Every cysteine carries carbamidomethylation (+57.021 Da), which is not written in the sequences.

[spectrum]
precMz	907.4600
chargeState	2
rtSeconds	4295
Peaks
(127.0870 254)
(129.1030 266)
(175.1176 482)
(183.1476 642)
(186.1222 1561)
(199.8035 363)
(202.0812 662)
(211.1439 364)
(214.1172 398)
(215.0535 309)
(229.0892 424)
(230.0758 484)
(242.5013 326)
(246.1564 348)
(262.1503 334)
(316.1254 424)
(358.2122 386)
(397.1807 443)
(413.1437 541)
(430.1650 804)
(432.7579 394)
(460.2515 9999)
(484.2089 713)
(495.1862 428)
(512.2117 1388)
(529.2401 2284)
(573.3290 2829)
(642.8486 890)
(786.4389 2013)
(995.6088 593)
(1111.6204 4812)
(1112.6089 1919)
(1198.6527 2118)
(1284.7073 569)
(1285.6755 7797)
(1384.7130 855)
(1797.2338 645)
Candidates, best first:
1. NSNNVSSPLDNVIPTSR [90%]
Calculated mass: 1812.8966 Da
Precursor error: +4.9 ppm
Share of listed intensity explained: 80%
Source protein: Protein MLF3 (MLF3, P32047)
Position in protein: 73-89
Precursor neutral mass: 1812.905 Da
Interpreted peaks: 175.12 (y1), 183.15 (int. PL-CO), 186.12 (int. NV-CO), 202.08 (b2), 211.14 (int. PL), 214.12 (int. NV), 230.08 (int. DN), 262.15 (y2), 316.13 (b3), 413.14 (b4-NH3), 430.17 (b4), 460.25 (y4), 512.21 (b5-NH3), 529.24 (b5), 573.33 (y5), 786.44 (y7), 1111.62 (y10), 1198.65 (y11), 1285.68 (y12)

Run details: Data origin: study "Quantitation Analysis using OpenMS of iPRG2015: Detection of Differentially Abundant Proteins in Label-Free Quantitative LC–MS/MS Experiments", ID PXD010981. This sample is of Saccharomyces cerevisiae origin. Sample details: strain: S288c (ATCC 204508); material: tryptic digest of whole cells with spiked-in protein digests; spike-in mixture: sample 1. The proteins underwent trypsin digestion. Spectra were acquired by HCD fragmentation; the instrument was Q Exactive.